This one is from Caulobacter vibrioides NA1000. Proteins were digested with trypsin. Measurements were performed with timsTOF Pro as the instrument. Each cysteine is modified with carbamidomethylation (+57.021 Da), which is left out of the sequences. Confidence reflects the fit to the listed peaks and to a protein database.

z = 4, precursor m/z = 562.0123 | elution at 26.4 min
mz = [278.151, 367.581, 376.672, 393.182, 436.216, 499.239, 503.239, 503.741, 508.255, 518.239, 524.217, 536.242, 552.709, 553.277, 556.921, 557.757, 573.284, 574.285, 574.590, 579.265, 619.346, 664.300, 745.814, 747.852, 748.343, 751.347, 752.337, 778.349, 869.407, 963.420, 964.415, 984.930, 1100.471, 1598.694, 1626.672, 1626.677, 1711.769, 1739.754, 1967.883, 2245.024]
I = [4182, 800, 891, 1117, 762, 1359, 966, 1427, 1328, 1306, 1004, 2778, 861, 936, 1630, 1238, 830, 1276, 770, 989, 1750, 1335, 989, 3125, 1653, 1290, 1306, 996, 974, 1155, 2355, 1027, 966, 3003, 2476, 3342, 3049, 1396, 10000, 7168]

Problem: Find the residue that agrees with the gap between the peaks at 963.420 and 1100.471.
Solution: For a gap of 137.051, the match is histidine (H), with residue mass 137.059.

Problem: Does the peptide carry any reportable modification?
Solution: No reportable modification.

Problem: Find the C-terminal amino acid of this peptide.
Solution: K (lysine).

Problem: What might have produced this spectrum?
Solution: SRYEQSPDHHHDHLIDMK
Confidence in the match: 0.99

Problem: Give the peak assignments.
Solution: 278.151: y2 | 393.182: y3 | 619.346: y5 | 436.216: y7^2 | 573.284: y9^2 | 747.852: y12^2 | 536.242: b4 | 664.300: b5 | 751.347: b6 | 963.420: b8 | 1100.471: b9 | 1626.677: b13 | 1739.754: b14 | 1967.883: b16 | 518.239: b4-H2O | 1711.769: a14 | 557.757: parent-NH3^4 | 2245.024: parent

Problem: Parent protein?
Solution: Ferric uptake regulation protein (fur, A0A0H3C2M1), residues 77 to 94.

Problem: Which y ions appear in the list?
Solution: y2, y3, y5, y7, y9 and y12.

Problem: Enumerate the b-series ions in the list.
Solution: b4, b5, b6, b8, b9, b13, b14 and b16.

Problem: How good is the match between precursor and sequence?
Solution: The m/z should be 562.0105 in theory, so the error is +3.1 ppm.